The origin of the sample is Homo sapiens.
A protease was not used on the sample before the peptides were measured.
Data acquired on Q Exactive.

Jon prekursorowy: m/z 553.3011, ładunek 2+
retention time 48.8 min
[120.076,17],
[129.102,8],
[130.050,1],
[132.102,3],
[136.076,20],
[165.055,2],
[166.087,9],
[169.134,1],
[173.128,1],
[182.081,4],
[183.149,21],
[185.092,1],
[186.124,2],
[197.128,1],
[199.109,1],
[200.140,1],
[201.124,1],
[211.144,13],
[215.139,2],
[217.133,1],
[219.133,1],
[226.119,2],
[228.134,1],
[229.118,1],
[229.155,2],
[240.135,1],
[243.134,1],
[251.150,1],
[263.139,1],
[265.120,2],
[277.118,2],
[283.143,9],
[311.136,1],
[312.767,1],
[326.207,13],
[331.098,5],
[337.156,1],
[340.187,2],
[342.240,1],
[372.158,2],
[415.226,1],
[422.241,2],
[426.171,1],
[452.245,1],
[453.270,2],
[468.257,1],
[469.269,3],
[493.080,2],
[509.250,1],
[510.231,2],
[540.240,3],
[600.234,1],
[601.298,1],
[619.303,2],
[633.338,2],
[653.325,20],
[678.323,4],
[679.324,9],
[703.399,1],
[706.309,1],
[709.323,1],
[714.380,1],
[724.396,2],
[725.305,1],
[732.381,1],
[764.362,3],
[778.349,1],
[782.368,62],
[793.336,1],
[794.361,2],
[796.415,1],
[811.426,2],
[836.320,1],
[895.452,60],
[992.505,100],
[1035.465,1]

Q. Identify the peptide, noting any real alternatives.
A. LPIELRDSY
Conf.: 0.99

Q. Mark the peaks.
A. imm Y 136.076; y1 182.081; a2 183.149; b2 211.144; internal IE-CO 215.139; internal IE 243.134; internal PIE 340.187; b4 453.270; y4 540.240; y5 653.325; internal PIELRD 724.396; y6-H2O 764.362; y6 782.368; y7 895.452; y8 992.505

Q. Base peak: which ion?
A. That's y8 at m/z 992.505, in other words the last 8 residues (PIELRDSY), charge 1+.

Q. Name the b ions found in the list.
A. b2 and b4.

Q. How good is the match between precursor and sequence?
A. Calculated m/z: 553.2980; error: +5.5 ppm.

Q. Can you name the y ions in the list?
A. y1, y4, y5, y6, y7 and y8.